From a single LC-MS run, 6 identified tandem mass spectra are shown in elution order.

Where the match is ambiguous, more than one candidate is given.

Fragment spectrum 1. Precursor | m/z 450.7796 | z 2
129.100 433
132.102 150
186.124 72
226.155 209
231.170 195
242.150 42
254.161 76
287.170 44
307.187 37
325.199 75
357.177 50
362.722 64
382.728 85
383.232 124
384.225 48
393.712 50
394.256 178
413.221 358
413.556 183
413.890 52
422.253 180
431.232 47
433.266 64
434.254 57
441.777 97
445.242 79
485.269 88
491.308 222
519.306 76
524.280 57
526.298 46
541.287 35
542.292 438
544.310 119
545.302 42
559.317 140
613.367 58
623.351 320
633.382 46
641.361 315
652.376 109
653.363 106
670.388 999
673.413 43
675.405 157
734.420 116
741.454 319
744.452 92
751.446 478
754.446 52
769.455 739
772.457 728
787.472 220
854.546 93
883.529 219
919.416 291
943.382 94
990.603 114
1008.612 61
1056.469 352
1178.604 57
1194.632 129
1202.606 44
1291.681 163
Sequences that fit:
  KPSATGKVI, very high, 99%
Elemental formula: C40H73N11O12
Theoretical neutral mass: 899.5440 Da
Precursor neutral mass: 899.545 Da
Fragment matches:
129.100 433 ?
132.102 150 y(1)
186.124 72 internal GK
226.155 209 b(2)
231.170 195 y(2)
242.150 42 ?
254.161 76 ?
287.170 44 internal TGK
307.187 37 ?
325.199 75 ?
357.177 50 internal PSAT
362.722 64 ?
382.728 85 ?
383.232 124 ?
384.225 48 b(4)
393.712 50 ?
394.256 178 ?
413.221 358 ?
413.556 183 ?
413.890 52 ?
422.253 180 ?
431.232 47 ?
433.266 64 ?
434.254 57 ?
441.777 97 prec-18(2+)
445.242 79 ?
485.269 88 b(5)
491.308 222 ?
519.306 76 ?
524.280 57 b(6)-18
526.298 46 ?
541.287 35 ?
542.292 438 b(6)
544.310 119 ?
545.302 42 ?
559.317 140 ?
613.367 58 ?
623.351 320 ?
633.382 46 ?
641.361 315 ?
652.376 109 b(7)-18
653.363 106 b(7)-17
670.388 999 b(7)
673.413 43 ?
675.405 157 y(7)
734.420 116 ?
741.454 319 ?
744.452 92 ?
751.446 478 b(8)-18
754.446 52 y(8)-18
769.455 739 b(8)
772.457 728 y(8)
787.472 220 ?
854.546 93 ?
883.529 219 ?
919.416 291 ?
943.382 94 ?
990.603 114 ?
1008.612 61 ?
1056.469 352 ?
1178.604 57 ?
1194.632 129 ?
1202.606 44 ?
1291.681 163 ?

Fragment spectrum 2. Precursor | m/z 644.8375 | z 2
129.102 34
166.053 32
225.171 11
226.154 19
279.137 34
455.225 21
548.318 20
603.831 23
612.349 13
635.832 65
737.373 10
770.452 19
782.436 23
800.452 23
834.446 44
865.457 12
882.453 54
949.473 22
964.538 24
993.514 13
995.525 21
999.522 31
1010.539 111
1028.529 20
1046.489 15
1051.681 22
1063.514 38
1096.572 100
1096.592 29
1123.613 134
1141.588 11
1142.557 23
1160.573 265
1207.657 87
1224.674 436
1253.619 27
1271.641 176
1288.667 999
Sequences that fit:
  KPNDSRALQLM(ox), very high, 99%
Elemental formula: C53H93N17O18S
Theoretical neutral mass: 1287.6605 Da
Precursor neutral mass: 1287.660 Da
Fragment matches:
129.102 34 ?
166.053 32 y(1)
225.171 11 ?
226.154 19 b(2)
279.137 34 y(2)
455.225 21 b(4)
548.318 20 ?
603.831 23 ?
612.349 13 ?
635.832 65 prec-18(2+)
737.373 10 ?
770.452 19 y(7)-64
782.436 23 ?
800.452 23 ?
834.446 44 y(7)
865.457 12 b(8)-17
882.453 54 ?
949.473 22 y(8)
964.538 24 ?
993.514 13 b(9)-17
995.525 21 ?
999.522 31 y(9)-64
1010.539 111 b(9)
1028.529 20 ?
1046.489 15 y(9)-17
1051.681 22 ?
1063.514 38 y(9)
1096.572 100 y(10)-64
1096.592 29 ?
1123.613 134 b(10)
1141.588 11 ?
1142.557 23 y(10)-18
1160.573 265 y(10)
1207.657 87 ?
1224.674 436 ?
1253.619 27 ?
1271.641 176 ?
1288.667 999 prec

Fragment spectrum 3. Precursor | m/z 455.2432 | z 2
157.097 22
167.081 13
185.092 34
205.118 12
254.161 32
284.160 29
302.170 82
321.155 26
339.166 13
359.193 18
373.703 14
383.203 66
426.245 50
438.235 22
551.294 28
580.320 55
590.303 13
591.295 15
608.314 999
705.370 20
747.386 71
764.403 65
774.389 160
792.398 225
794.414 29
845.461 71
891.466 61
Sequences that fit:
  RPEAPGPSV, very high, 99%
Elemental formula: C39H64N12O13
Theoretical neutral mass: 908.4716 Da
Precursor neutral mass: 908.472 Da
Fragment matches:
157.097 22 internal PS-28
167.081 13 internal PS-18
185.092 34 internal PS
205.118 12 y(2)
254.161 32 b(2)
284.160 29 y(3)-18
302.170 82 y(3)
321.155 26 ?
339.166 13 internal PGPS
359.193 18 y(4)
373.703 14 ?
383.203 66 b(3)
426.245 50 ?
438.235 22 y(5)-18
551.294 28 b(5)
580.320 55 a(6)
590.303 13 b(6)-18
591.295 15 ?
608.314 999 b(6)
705.370 20 b(7)
747.386 71 ?
764.403 65 a(8)
774.389 160 b(8)-18
792.398 225 b(8)
794.414 29 ?
845.461 71 ?
891.466 61 ?

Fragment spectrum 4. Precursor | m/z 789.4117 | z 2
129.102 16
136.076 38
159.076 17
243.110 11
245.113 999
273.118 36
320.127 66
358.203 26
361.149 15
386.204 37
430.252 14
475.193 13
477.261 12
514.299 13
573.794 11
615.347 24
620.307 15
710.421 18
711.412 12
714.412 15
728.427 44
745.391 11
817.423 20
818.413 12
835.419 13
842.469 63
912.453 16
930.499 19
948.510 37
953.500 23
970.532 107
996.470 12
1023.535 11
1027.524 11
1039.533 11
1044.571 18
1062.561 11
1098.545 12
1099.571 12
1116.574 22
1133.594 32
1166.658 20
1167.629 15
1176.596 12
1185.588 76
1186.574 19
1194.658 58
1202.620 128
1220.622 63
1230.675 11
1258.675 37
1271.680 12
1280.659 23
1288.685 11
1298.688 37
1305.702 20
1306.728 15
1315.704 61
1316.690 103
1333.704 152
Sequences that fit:
  SANLKTLNQYSIPE, very high, 99%
Elemental formula: C69H112N18O24
Theoretical neutral mass: 1576.8097 Da
Precursor neutral mass: 1576.809 Da
Fragment matches:
129.102 16 ?
136.076 38 immonium Y
159.076 17 b(2)
243.110 11 internal NQ
245.113 999 y(2)
273.118 36 b(3)
320.127 66 ?
358.203 26 y(3)
361.149 15 ?
386.204 37 b(4)
430.252 14 ?
475.193 13 ?
477.261 12 b(9)-17(2+)
514.299 13 b(5)
573.794 11 ?
615.347 24 b(6)
620.307 15 ?
710.421 18 b(7)-18
711.412 12 b(7)-17
714.412 15 ?
728.427 44 b(7)
745.391 11 ?
817.423 20 ?
818.413 12 ?
835.419 13 ?
842.469 63 b(8)
912.453 16 ?
930.499 19 ?
948.510 37 ?
953.500 23 b(9)-17
970.532 107 b(9)
996.470 12 ?
1023.535 11 ?
1027.524 11 ?
1039.533 11 ?
1044.571 18 ?
1062.561 11 ?
1098.545 12 ?
1099.571 12 ?
1116.574 22 b(10)-17
1133.594 32 b(10)
1166.658 20 ?
1167.629 15 ?
1176.596 12 ?
1185.588 76 ?
1186.574 19 ?
1194.658 58 ?
1202.620 128 b(11)-18
1220.622 63 b(11)
1230.675 11 ?
1258.675 37 ?
1271.680 12 ?
1280.659 23 ?
1288.685 11 y(11)-17
1298.688 37 ?
1305.702 20 y(11)
1306.728 15 ?
1315.704 61 b(12)-18
1316.690 103 b(12)-17
1333.704 152 b(12)

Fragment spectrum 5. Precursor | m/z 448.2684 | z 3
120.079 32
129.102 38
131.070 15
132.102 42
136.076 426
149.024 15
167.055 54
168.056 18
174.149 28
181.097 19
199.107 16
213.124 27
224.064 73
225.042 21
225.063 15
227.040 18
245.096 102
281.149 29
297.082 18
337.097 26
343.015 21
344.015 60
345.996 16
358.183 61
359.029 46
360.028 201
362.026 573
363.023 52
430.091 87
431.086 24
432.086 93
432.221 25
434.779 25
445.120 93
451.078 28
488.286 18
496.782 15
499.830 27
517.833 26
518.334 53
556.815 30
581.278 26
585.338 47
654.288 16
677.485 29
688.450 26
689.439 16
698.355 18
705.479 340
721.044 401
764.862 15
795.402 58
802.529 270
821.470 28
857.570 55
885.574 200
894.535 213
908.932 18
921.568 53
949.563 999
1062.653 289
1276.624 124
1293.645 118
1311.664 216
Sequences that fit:
  KPRPIIPM(ox)LYV, high, 90%
Elemental formula: C64H107N15O14S
Theoretical neutral mass: 1341.7843 Da
Precursor neutral mass: 1341.783 Da
Fragment matches:
120.079 32 ?
129.102 38 ?
131.070 15 ?
132.102 42 ?
136.076 426 immonium Y
149.024 15 ?
167.055 54 ?
168.056 18 ?
174.149 28 ?
181.097 19 ?
199.107 16 ?
213.124 27 ?
224.064 73 ?
225.042 21 ?
225.063 15 ?
227.040 18 ?
245.096 102 ?
281.149 29 y(2)
297.082 18 ?
337.097 26 ?
343.015 21 ?
344.015 60 ?
345.996 16 ?
358.183 61 ?
359.029 46 ?
360.028 201 ?
362.026 573 ?
363.023 52 ?
430.091 87 ?
431.086 24 ?
432.086 93 ?
432.221 25 ?
434.779 25 ?
445.120 93 ?
451.078 28 ?
488.286 18 ?
496.782 15 ?
499.830 27 ?
517.833 26 ?
518.334 53 ?
556.815 30 ?
581.278 26 ?
585.338 47 ?
654.288 16 ?
677.485 29 a(6)
688.450 26 b(6)-17
689.439 16 ?
698.355 18 ?
705.479 340 b(6)
721.044 401 ?
764.862 15 ?
795.402 58 ?
802.529 270 b(7)
821.470 28 ?
857.570 55 ?
885.574 200 ?
894.535 213 ?
908.932 18 ?
921.568 53 a(8)
949.563 999 b(8)
1062.653 289 b(9)
1276.624 124 ?
1293.645 118 ?
1311.664 216 ?

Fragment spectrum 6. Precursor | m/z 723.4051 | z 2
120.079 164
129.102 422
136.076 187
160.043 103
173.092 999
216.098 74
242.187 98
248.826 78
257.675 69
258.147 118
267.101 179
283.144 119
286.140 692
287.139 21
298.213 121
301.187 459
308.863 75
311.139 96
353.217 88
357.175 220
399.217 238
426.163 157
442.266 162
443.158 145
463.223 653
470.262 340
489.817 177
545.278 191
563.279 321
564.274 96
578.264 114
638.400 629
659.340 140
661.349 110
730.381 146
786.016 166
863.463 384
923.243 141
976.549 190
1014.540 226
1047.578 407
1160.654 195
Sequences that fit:
  GDILALYNTALKPG, high, 90%
Elemental formula: C66H108N16O20
Theoretical neutral mass: 1444.7926 Da
Precursor neutral mass: 1444.796 Da
Fragment matches:
120.079 164 ?
129.102 422 ?
136.076 187 immonium Y
160.043 103 ?
173.092 999 y(2)
216.098 74 internal NT
242.187 98 internal LK
248.826 78 ?
257.675 69 ?
258.147 118 a(3)
267.101 179 ?
283.144 119 ?
286.140 692 b(3)
287.139 21 ?
298.213 121 internal ILA
301.187 459 y(3)
308.863 75 ?
311.139 96 ?
353.217 88 ?
357.175 220 ?
399.217 238 ?
426.163 157 ?
442.266 162 a(5)
443.158 145 ?
463.223 653 ?
470.262 340 b(5)
489.817 177 ?
545.278 191 ?
563.279 321 ?
564.274 96 ?
578.264 114 ?
638.400 629 ?
659.340 140 ?
661.349 110 ?
730.381 146 ?
786.016 166 ?
863.463 384 y(8)
923.243 141 ?
976.549 190 y(9)
1014.540 226 ?
1047.578 407 y(10)
1160.654 195 y(11)

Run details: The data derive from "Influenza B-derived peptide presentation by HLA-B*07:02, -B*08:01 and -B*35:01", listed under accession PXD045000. In terms of species, the sample is from Homo sapiens. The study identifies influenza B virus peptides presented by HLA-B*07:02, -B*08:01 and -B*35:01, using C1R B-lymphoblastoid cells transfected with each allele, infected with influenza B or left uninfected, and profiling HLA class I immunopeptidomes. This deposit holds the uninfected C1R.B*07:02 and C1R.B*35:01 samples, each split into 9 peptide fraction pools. Cryomilled cell lysis, HLA-I immunoaffinity purification with W6/32, acid elution, RP-HPLC fractionation pooled into 9 pools, iRT peptides spiked; DDA LC-MS/MS on Q Exactive Plus. Experimental condition: strain: C1R.B*07:02; material: B-lymphoblastoid cells; genotype: transfected with HLA-B*07:02; treatment: uninfected; extract: HLA class I peptides immunopurified with W6/32 antibody; fraction: pool 7. Take into account that no protease digestion was applied to these peptides.